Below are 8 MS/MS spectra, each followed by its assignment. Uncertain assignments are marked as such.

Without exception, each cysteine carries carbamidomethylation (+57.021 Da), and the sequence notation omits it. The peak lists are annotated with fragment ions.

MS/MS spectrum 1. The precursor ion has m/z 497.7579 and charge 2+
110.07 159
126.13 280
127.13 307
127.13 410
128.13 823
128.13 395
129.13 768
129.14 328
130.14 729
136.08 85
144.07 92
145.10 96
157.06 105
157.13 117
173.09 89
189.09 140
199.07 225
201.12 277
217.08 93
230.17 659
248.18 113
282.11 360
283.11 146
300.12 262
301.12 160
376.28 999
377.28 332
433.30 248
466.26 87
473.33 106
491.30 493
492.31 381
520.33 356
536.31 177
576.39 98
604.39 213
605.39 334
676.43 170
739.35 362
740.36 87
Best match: no confident match

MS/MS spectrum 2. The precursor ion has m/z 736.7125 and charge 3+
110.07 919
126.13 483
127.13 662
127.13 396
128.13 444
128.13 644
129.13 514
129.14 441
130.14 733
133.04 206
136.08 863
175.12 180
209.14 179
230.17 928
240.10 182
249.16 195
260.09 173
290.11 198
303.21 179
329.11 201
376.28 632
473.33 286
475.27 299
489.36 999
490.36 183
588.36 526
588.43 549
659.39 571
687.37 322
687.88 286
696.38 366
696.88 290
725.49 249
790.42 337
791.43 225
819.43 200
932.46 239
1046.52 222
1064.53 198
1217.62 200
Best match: no confident match

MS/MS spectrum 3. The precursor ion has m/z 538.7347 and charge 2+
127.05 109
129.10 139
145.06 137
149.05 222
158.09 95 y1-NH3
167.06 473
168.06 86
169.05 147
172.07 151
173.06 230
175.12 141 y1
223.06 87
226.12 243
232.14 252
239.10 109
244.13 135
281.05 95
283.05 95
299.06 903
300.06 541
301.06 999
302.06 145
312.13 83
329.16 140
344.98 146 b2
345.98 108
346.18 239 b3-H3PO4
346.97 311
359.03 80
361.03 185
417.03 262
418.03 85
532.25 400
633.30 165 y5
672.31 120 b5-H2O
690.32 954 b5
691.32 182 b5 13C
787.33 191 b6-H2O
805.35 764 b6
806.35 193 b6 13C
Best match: YT[+79.9663]VVM[+15.9949]N[+0.9840]PR [45%]; alternatively DREEEENR [5%]

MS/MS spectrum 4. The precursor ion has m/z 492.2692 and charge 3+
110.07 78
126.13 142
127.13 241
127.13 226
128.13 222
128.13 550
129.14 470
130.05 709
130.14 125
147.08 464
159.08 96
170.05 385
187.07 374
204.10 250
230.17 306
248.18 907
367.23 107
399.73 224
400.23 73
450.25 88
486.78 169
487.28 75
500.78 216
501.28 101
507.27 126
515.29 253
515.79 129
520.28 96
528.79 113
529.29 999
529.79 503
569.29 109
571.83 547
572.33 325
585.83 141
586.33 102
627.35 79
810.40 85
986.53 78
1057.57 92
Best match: unassigned

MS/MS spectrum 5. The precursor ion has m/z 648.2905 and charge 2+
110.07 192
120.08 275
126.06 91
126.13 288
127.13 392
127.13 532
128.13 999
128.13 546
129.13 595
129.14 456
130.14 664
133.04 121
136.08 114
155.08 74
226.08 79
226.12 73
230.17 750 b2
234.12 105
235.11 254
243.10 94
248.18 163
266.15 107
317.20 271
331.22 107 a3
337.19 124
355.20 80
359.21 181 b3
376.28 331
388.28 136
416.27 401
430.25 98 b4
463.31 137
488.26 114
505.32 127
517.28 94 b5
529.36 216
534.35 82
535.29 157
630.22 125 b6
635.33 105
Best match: KTQ[+0.9840]ASIQ[+0.9840]CDDK [80%]; alternatively KTQ[+0.9840]ASIQCDDK picked at isotope +1 [5%]
The extra dalton could be deamidation or an isotope peak.

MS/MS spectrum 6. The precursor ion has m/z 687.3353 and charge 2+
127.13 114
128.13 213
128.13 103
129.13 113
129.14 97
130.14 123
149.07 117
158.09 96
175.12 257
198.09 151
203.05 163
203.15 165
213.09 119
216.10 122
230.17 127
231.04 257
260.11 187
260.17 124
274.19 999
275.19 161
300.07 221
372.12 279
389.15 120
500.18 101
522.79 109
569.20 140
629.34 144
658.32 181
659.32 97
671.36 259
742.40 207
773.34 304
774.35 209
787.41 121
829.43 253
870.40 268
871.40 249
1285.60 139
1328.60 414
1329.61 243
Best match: unknown

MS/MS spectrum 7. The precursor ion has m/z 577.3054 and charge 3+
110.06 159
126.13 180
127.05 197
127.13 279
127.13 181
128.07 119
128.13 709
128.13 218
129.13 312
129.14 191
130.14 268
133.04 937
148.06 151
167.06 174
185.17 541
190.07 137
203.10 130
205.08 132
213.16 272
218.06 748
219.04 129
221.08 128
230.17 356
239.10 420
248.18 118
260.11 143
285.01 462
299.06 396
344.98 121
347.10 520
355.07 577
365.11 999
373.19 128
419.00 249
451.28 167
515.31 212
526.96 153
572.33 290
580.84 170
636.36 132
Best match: no peptide assigned

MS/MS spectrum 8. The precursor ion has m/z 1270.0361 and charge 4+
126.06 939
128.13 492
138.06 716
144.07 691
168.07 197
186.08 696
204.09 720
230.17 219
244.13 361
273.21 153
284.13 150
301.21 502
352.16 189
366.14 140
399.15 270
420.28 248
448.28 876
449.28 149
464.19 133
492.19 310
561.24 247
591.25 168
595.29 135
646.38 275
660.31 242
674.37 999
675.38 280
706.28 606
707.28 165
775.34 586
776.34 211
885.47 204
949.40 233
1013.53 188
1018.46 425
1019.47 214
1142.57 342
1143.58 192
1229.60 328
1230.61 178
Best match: no reliable match

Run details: Source species: Mus musculus. The study examines signaling changes underlying beta-cell dysfunction in obese diabetic db/db mice and their recovery toward a normal phenotype when moved from a hyperglycemic to a euglycemic environment. Pancreatic islets from db/db and wild-type mice were profiled by TMT-based quantitative phosphoproteomics and sialylated N-glycopeptide proteomics. Fragment tolerance: 0.5 m/z.